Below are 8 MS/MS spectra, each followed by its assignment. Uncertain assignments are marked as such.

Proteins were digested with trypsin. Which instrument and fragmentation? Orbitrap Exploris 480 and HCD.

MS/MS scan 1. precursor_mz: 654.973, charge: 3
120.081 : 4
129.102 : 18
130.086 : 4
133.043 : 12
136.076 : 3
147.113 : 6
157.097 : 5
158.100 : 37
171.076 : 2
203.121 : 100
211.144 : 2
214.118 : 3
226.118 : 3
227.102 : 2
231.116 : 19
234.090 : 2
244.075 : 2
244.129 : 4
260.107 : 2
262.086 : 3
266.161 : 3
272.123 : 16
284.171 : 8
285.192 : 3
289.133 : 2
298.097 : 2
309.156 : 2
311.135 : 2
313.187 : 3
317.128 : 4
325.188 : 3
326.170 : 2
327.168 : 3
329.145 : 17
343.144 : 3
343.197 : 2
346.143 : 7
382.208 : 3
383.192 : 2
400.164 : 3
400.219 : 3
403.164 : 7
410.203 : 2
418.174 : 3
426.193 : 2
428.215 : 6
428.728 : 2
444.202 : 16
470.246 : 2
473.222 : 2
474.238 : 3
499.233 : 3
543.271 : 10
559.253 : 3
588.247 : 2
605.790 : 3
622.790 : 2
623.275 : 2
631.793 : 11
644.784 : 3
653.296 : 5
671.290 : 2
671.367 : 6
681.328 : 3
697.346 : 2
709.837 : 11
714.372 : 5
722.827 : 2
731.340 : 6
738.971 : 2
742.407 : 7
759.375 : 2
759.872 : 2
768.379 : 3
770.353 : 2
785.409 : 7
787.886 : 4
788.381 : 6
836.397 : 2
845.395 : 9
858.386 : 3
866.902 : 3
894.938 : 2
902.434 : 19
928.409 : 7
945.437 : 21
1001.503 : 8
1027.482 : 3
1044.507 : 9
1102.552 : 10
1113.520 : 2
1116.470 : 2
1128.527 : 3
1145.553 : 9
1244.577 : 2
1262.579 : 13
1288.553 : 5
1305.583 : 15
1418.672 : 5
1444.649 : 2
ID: MVDGVGVC[Carbamidomethyl]TVC[Carbamidomethyl]AK[Carbamyl]VC[Carbamidomethyl]HK
Reliability: 0.90
Interpreted peaks:
129.102 y1-H2O
130.086 y1-NH3
133.043 immonium C(cam)
147.113 y1
157.097 internal GV
203.121 a2
214.118 internal GVG
231.116 b2
234.090 internal C[Carbamidomethyl]T-CO
244.075 internal C[Carbamidomethyl]T-H2O
260.107 internal VC[Carbamidomethyl]
262.086 internal C[Carbamidomethyl]T
266.161 y2-H2O
272.123 internal VDG
284.171 y2
298.097 internal C[Carbamidomethyl]H
313.187 internal GVGV
317.128 internal GVC[Carbamidomethyl]
329.145 internal DGVG
346.143 b3
403.164 b4
418.174 internal GVC[Carbamidomethyl]T
426.193 y3-H2O
444.202 y3
473.222 y7²⁺
543.271 y4
559.253 b6
644.784 y10-NH3²⁺
653.296 y10²⁺
697.346 y5-NH3
714.372 y5
722.827 y12-NH3²⁺
731.340 y12²⁺
768.379 y6-NH3
785.409 y6
858.386 y15-NH3²⁺
866.902 y15²⁺
928.409 y7-NH3
945.437 y7
1027.482 y8-NH3
1044.507 y8
1128.527 y9-NH3
1145.553 y9
1288.553 y10-NH3
1305.583 y10
1444.649 y12-NH3

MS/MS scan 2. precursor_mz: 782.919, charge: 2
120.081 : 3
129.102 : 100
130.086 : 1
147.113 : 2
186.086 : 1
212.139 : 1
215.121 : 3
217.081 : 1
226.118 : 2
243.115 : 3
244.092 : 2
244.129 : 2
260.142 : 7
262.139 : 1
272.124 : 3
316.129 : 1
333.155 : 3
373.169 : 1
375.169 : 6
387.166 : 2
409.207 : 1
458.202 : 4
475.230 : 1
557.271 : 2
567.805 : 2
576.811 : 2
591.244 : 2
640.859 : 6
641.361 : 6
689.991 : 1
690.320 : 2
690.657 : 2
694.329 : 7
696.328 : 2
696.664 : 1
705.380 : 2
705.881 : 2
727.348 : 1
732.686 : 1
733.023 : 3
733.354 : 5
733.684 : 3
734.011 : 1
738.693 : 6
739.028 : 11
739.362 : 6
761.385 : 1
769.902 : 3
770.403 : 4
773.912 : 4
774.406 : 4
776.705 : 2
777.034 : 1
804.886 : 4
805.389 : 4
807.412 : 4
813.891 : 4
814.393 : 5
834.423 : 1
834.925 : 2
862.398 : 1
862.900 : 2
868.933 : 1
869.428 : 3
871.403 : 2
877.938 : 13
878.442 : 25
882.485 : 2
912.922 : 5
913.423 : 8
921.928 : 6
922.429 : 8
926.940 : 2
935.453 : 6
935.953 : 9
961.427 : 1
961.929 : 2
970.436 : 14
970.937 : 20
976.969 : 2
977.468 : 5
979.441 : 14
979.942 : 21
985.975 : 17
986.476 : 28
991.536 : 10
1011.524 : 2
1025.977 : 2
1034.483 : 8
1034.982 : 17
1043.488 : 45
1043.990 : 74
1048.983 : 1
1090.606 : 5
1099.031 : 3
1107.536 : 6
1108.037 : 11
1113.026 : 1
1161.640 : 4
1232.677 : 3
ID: QGFAAVLAIGSSRC[Carbamidomethyl]K
Reliability: 0.90
Interpreted peaks:
120.081 immonium F
129.102 y1-H2O
130.086 y1-NH3
147.113 y1
186.086 b2
316.129 b3-NH3
333.155 b3
387.166 b4-NH3
458.202 b5-NH3
475.230 b5
557.271 b6-NH3
694.329 y6
773.912 precursor-H2O²⁺
774.406 precursor-NH3²⁺
807.412 y7
878.442 y8
991.536 y9
1090.606 y10
1161.640 y11
1232.677 y12

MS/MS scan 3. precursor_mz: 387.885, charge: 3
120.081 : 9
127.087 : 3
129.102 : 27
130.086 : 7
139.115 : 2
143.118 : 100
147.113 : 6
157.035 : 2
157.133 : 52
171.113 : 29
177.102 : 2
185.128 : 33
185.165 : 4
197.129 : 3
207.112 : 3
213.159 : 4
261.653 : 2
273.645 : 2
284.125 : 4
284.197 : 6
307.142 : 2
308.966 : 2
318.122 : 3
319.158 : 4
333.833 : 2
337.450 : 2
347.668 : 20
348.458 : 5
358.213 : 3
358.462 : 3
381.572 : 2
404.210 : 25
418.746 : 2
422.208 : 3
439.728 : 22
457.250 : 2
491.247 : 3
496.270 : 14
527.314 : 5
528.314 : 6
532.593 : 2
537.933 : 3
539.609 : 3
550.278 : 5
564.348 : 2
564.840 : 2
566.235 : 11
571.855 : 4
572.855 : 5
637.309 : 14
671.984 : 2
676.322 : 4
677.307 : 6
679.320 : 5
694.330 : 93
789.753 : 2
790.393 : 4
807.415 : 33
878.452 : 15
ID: AVLAIGSSRC[Carbamidomethyl]K
Reliability: 0.99
Interpreted peaks:
129.102 y1-H2O
130.086 y1-NH3
143.118 a2
147.113 y1
157.133 internal LA-CO
171.113 b2
185.128 internal LA
185.165 internal VL-CO
213.159 internal VL
284.197 b3
307.142 y2
319.158 y5²⁺
347.668 y6²⁺
404.210 y7²⁺
439.728 y8²⁺
496.270 y9²⁺
550.278 y4
637.309 y5
676.322 y6-H2O
677.307 y6-NH3
694.330 y6
790.393 y7-NH3
807.415 y7
878.452 y8

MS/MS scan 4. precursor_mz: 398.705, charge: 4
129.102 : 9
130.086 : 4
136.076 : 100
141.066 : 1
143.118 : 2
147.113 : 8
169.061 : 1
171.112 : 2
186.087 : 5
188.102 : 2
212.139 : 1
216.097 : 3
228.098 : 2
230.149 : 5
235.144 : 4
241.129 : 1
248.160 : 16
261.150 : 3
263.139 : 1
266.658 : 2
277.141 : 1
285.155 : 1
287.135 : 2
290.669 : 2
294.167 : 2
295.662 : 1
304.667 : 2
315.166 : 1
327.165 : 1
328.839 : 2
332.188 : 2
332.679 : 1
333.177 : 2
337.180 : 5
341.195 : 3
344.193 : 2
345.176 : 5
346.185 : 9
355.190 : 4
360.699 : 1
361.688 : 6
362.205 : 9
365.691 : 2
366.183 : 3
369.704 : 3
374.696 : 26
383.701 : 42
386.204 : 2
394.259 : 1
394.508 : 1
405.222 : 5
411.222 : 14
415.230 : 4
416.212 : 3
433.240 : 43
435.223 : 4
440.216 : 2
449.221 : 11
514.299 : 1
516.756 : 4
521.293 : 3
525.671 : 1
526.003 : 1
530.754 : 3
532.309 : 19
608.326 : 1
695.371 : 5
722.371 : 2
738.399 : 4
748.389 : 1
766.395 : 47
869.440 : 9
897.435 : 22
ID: HRLNSTGMYVANTK
Reliability: 0.99
Interpreted peaks:
129.102 y1-H2O
130.086 y1-NH3
136.076 immonium Y
143.118 internal VA-CO
147.113 y1
171.112 internal VA
186.087 internal AN
188.102 internal NT-CO
216.097 internal NT
230.149 y2-H2O
235.144 internal YV-CO
248.160 y2
261.150 b4²⁺
263.139 internal YV
266.658 y5²⁺
277.141 b2-NH3
285.155 internal VAN
287.135 internal ANT
294.167 b2
295.662 b5-H2O²⁺
304.667 b5²⁺
315.166 internal LNS
344.193 y3-H2O
345.176 y3-NH3
346.185 b6-H2O²⁺
355.190 b6²⁺
362.205 y3
374.696 b7-H2O²⁺
383.701 b7²⁺
386.204 internal VANT
415.230 y4-H2O
416.212 y4-NH3
433.240 y4
440.216 b8-H2O²⁺
449.221 b8²⁺
514.299 y5-H2O
521.293 b4
530.754 b9²⁺
532.309 y5
608.326 b5
695.371 y6
738.399 a7
748.389 b7-H2O
766.395 b7
869.440 a8
897.435 b8

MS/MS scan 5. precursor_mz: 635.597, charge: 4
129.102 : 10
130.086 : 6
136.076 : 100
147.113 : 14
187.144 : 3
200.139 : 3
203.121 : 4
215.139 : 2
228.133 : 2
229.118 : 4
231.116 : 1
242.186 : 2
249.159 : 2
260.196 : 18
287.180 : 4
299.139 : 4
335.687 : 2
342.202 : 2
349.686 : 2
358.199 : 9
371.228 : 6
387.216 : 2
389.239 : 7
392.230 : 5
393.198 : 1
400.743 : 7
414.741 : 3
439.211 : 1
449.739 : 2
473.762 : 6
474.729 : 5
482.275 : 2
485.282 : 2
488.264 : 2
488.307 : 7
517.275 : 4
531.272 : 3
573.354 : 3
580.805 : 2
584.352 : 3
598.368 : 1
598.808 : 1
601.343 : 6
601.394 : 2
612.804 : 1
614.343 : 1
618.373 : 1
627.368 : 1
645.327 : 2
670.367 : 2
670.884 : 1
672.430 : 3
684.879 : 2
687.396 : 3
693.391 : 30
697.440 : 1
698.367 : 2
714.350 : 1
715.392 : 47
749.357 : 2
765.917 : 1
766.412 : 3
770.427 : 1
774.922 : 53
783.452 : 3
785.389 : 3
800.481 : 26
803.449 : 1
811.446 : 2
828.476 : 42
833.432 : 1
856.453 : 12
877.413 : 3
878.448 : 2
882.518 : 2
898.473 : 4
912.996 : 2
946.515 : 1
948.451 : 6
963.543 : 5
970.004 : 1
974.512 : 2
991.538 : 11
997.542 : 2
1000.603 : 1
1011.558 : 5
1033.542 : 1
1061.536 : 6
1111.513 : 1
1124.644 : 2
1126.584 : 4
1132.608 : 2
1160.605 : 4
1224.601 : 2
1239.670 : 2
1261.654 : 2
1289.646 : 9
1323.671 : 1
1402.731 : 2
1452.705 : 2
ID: MVRTINLYYNN[Deamidated]RTVQAIVELK
Reliability: 0.60
Also possible: MVRTINLYYN[Deamidated]NRTVQAIVELK, probability 0.40
Interpreted peaks (top candidate):
129.102 y1-H2O
130.086 y1-NH3
136.076 immonium Y
147.113 y1
187.144 internal TI-CO
200.139 internal IN-CO
203.121 a2
215.139 internal TI
228.133 internal IN
229.118 internal VE
231.116 b2
242.186 y2-H2O
260.196 y2
342.202 internal IVE
349.686 b6-NH3²⁺
358.199 b6²⁺
371.228 y3-H2O
387.216 b3
389.239 y3
392.230 y7-NH3²⁺
400.743 y7²⁺
414.741 b7²⁺
485.282 internal RTIN
488.264 b4
488.307 y4
573.354 a5
601.343 b5
601.394 y5
627.368 y11-H2O²⁺
672.430 y6
684.879 y12-NH3²⁺
687.396 a6
693.391 y12²⁺
698.367 b6-NH3
715.392 b6
765.917 y13-H2O²⁺
766.412 y13-NH3²⁺
770.427 y19³⁺
774.922 y13²⁺
800.481 y7
803.449 y20³⁺
811.446 b7-NH3
828.476 b7
856.453 y14²⁺
912.996 y15²⁺
963.543 a8
970.004 b16²⁺
974.512 b8-NH3
991.538 b8
1000.603 y9

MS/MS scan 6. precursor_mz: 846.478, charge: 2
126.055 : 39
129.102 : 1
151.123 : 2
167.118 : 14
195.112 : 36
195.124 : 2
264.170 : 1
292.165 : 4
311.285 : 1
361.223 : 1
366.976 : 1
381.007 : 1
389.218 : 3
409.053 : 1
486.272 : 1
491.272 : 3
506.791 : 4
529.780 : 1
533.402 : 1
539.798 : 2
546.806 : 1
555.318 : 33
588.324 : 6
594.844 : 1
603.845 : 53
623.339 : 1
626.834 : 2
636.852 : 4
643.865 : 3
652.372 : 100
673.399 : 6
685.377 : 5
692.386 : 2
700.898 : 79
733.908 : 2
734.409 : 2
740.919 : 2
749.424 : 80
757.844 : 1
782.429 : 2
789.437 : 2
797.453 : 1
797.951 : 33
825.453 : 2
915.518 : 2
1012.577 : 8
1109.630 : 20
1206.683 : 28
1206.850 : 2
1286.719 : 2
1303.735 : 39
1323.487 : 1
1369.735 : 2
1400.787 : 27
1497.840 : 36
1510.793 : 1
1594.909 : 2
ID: PPPPPPPPLESSPRVK
Reliability: 0.99
Interpreted peaks:
129.102 y1-H2O
167.118 a2
195.112 b2
264.170 a3
292.165 b3
361.223 a4
389.218 b4
486.272 b5
506.791 y9²⁺
546.806 y10-NH3²⁺
555.318 y10²⁺
594.844 y11-H2O²⁺
603.845 y11²⁺
643.865 y12-NH3²⁺
652.372 y12²⁺
673.399 y6
692.386 y13-NH3²⁺
700.898 y13²⁺
749.424 y14²⁺
789.437 y15-NH3²⁺
797.951 y15²⁺
915.518 y8
1012.577 y9
1109.630 y10
1206.683 y11
1286.719 y12-NH3
1303.735 y12
1400.787 y13
1497.840 y14

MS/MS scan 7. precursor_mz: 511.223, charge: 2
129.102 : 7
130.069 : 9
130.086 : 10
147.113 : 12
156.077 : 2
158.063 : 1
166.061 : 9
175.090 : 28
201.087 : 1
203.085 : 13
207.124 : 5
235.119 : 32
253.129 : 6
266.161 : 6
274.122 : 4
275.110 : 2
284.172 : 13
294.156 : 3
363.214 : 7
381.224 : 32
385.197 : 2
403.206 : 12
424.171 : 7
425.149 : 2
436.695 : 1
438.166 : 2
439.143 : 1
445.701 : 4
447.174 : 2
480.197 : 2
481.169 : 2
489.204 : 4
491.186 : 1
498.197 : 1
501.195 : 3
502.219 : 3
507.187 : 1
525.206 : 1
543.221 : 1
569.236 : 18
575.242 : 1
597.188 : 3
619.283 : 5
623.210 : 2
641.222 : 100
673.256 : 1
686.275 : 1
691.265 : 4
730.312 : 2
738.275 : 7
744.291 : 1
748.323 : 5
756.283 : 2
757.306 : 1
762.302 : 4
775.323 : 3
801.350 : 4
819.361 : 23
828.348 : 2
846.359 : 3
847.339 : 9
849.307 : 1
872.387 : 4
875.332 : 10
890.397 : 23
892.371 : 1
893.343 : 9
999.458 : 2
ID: MAAETDPHK plus a sodium ion in place of a proton (+21.982 Da), site not determined
Reliability: 0.90
Interpreted peaks:
129.102 y1-H2O
130.086 y1-NH3
147.113 y1
175.090 a2
201.087 internal AE
203.085 b2
207.124 internal PH-CO
235.119 internal PH
266.161 y2-H2O
274.122 b3
284.172 y2
363.214 y3-H2O
381.224 y3
436.695 y8-H2O²⁺
438.166 b8²⁺
439.143 internal AETD[Cation:Na]
445.701 y8²⁺
502.219 precursor-H2O²⁺
619.283 y5
623.210 b6-H2O
641.222 b6
730.312 y6-H2O
738.275 b7
748.323 y6
801.350 y7-H2O
819.361 y7
847.339 a8
872.387 y8-H2O
875.332 b8
890.397 y8

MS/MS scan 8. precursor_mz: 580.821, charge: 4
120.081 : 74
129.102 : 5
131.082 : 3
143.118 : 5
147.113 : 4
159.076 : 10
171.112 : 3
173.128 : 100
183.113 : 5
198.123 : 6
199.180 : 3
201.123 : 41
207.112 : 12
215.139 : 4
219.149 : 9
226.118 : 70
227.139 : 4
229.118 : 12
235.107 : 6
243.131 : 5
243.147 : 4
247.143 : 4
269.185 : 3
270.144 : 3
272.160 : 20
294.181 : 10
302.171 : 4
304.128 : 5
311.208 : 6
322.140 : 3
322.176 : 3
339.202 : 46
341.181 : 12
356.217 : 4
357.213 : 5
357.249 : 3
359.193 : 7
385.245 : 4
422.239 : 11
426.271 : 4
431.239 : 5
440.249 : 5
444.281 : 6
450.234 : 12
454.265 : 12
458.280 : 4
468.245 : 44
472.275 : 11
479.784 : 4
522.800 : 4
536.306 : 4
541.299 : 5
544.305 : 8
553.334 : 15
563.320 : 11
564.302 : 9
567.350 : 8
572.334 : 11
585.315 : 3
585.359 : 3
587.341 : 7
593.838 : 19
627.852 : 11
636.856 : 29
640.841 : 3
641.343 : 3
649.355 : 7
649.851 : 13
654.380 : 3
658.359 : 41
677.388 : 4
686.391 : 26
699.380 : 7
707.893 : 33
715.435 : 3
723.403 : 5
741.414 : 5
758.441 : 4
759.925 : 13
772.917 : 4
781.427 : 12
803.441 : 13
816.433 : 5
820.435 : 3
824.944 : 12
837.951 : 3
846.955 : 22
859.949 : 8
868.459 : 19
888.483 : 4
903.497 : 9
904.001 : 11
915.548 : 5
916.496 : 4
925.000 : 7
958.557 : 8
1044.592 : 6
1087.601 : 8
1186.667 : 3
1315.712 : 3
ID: SLTGLLSSFVEVESIK[Carbamyl]RHFK
Reliability: 0.85
Interpreted peaks:
120.081 immonium F
129.102 y1-H2O
131.082 internal TG-CO
143.118 internal GL-CO
147.113 y1
159.076 internal TG
171.112 internal GL
173.128 a2
183.113 b2-H2O
201.123 b2
207.112 internal SF-CO
215.139 internal LT
219.149 internal FV-CO
229.118 internal VE
235.107 internal SF
247.143 internal FV
272.160 internal LTG
294.181 y2
302.171 b3
304.128 internal SSF-H2O
322.140 internal SSF
341.181 b4-H2O
359.193 b4
385.245 internal LTGL
431.239 y3
444.281 a5
454.265 b5-H2O
472.275 b5
479.784 y7²⁺
544.305 y8²⁺
567.350 b6-H2O
585.359 b6
587.341 y4
593.838 y9²⁺
649.355 y10-H2O²⁺
649.851 y10-NH3²⁺
654.380 b7-H2O
658.359 y10²⁺
699.380 y11-NH3²⁺
707.893 y11²⁺
741.414 b8-H2O
758.441 y5
772.917 y12-NH3²⁺
781.427 y12²⁺
816.433 y13-NH3²⁺
824.944 y13²⁺
859.949 y14-NH3²⁺
868.459 y14²⁺
888.483 b9-H2O
916.496 y15-NH3²⁺
925.000 y15²⁺
958.557 y7
1087.601 y8
1186.667 y9
1315.712 y10